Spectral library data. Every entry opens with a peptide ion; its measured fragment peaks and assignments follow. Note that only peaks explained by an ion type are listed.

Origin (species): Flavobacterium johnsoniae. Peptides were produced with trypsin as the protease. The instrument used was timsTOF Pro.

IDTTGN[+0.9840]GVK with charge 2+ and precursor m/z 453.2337
#1 [303.20 21] y(3)
#2 [312.16 12] b(3)-H2O
#3 [387.69 4] y(8)-H2O²⁺
#4 [400.22 8] y(4)-H2O
#5 [418.23 18] y(4)
#6 [475.25 47] y(5)
#7 [558.30 2] y(6)-H2O
#8 [576.30 47] y(6)
#9 [659.34 17] y(7)-H2O
#10 [677.35 86] y(7)
#11 [774.35 32] y(8)-H2O
#12 [792.37 100] y(8)
How sure: firm

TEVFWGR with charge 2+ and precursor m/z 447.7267
#1 [203.10 22] a(2)
#2 [401.19 15] y(3)-NH3
#3 [418.22 27] y(3)
#4 [565.29 69] y(4)
#5 [647.33 16] y(5)-NH3
#6 [664.36 100] y(5)
#7 [775.38 12] y(6)-H2O
#8 [793.40 26] y(6)
How sure: firm

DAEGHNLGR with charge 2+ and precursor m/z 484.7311
#1 [232.14 6] y(2)
#2 [298.67 5] y(5)²⁺
#3 [316.11 4] b(3)
#4 [327.18 10] y(6)²⁺
#5 [345.22 3] y(3)
#6 [382.69 3] y(7)-H2O²⁺
#7 [427.22 8] y(8)²⁺
#8 [459.27 39] y(4)
#9 [475.72 16] parent-H2O²⁺
#10 [596.33 17] y(5)
#11 [624.24 10] b(6)
#12 [636.33 15] y(6)-NH3
#13 [653.35 44] y(6)
#14 [737.32 3] b(7)
#15 [764.38 5] y(7)-H2O
#16 [782.39 30] y(7)
#17 [794.35 6] b(8)
#18 [968.46 100] parent
How sure: firm